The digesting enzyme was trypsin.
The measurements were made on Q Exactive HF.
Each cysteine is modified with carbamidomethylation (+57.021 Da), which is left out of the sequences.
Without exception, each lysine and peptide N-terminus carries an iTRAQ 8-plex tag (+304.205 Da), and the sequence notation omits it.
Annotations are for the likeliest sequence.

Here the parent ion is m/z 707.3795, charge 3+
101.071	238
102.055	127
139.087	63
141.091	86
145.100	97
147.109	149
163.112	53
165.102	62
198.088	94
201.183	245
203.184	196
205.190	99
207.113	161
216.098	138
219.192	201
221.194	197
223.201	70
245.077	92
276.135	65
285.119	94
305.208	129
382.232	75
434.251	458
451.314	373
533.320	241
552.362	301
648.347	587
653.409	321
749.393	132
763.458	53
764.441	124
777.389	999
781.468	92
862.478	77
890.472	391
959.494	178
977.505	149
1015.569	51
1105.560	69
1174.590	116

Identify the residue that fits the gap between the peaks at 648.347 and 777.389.
The gap equals 129.042 and corresponds to glutamate (E), which has a residue mass of 129.043.

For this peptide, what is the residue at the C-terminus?
Lysine (K)

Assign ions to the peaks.
451.314 -> y1, 552.362 -> y2, 653.409 -> y3, 781.468 -> y4, 1015.569 -> y6, 434.251 -> b1, 533.320 -> b2, 648.347 -> b3, 777.389 -> b4, 890.472 -> b5, 977.505 -> b6, 1105.560 -> b7, 763.458 -> y4-H2O, 764.441 -> y4-NH3, 382.232 -> y4-H2O++, 959.494 -> b6-H2O, 1174.590 -> b8-H2O, 749.393 -> a4, 862.478 -> a5, 198.088 -> internal SQ-H2O, 216.098 -> internal SQ, 245.077 -> internal DE, 276.135 -> internal FQ, 101.071 -> Q immonium, 102.055 -> E immonium, 305.208 -> cleaved tag

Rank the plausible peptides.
{"EVDELSQSFQTTK": "99%"}

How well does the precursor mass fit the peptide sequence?
Error -4.3 ppm vs. calculated m/z 707.3826.

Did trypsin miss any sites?
It has none.